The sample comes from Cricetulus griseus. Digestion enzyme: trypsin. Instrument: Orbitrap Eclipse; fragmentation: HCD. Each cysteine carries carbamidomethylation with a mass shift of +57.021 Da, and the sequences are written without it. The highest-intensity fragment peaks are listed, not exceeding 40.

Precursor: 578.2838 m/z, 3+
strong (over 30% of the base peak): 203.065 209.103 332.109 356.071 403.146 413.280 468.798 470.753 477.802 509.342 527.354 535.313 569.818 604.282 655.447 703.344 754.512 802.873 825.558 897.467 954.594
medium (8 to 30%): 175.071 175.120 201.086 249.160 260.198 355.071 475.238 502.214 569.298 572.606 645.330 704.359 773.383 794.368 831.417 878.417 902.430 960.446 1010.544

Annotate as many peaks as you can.
y1 +R	175.12
y3 +HY	475.24
y4 +E	604.28
y5 +V	703.34
y6 +Q	831.42
y7 +E	960.45
y13^2+	802.87
b6	645.33
b7 +Q	773.38
b8 +E	902.43
y13-NH3^2+	794.37
precursor-NH3^3+	572.61

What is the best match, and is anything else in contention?
KPGQSFQEQVEHYR
Conf.: 99%
Further peaks fit a co-eluting peptide: SDEAVKPLGIK/2 at m/z 578.83, with b2 203.07, y2 260.20, b3 332.11, b4 403.15, b5 502.21, y5 527.35, y6 655.45, y7 754.51, b9 897.47, y9 954.59, b10 1010.54